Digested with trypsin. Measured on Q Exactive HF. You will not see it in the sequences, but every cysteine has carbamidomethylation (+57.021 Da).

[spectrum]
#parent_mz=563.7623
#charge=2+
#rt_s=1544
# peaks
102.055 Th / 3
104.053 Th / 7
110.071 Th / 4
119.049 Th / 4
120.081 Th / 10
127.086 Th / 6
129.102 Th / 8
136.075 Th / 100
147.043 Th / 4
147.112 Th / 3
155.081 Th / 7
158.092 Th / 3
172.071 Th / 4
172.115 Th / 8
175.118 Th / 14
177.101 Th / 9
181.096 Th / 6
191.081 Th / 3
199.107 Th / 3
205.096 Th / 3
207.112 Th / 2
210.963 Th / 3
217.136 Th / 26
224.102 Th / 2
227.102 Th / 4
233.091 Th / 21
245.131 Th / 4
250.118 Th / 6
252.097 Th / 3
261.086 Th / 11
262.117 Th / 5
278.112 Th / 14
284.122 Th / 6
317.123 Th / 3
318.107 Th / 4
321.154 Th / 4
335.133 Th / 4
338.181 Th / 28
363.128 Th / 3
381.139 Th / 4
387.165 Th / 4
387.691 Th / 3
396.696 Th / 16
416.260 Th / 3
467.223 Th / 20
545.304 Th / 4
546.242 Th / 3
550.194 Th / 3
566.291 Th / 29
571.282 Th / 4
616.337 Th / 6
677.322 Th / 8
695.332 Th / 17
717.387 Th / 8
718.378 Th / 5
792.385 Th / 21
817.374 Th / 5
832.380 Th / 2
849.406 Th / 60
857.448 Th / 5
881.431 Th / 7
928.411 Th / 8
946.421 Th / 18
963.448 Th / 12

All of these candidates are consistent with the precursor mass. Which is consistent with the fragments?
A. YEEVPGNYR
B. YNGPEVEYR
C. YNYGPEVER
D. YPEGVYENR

Final answer: B, YNGPEVEYR.

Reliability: 99%
Peaks accounted for: 136.075 (Imm-Y) | 849.406 (y7) | 566.291 (y4) | 338.181 (y2) | 792.385 (y6) | 467.223 (y3) | 946.421 (y8-NH3) | 695.332 (y5) | 396.696 (y6²⁺) | 175.118 (y1) | 278.112 (b2) | 963.448 (y8) | 261.086 (b2-NH3) | 677.322 (y5-H2O) | 155.081 (int(GP)) | 284.122 (int(GPE)) | 127.086 (int(GP-CO)) | 250.118 (a2) | 227.102 (int(PE)) | 321.154 (y2-NH3) | 172.071 (int(NG)) | 318.107 (b3-NH3) | 335.133 (b3) | 387.691 (y6-H2O²⁺) | 317.123 (b3-H2O) | 102.055 (Imm-E) | 199.107 (int(PE-CO)) | 158.092 (y1-NH3) | 832.380 (y7-NH3)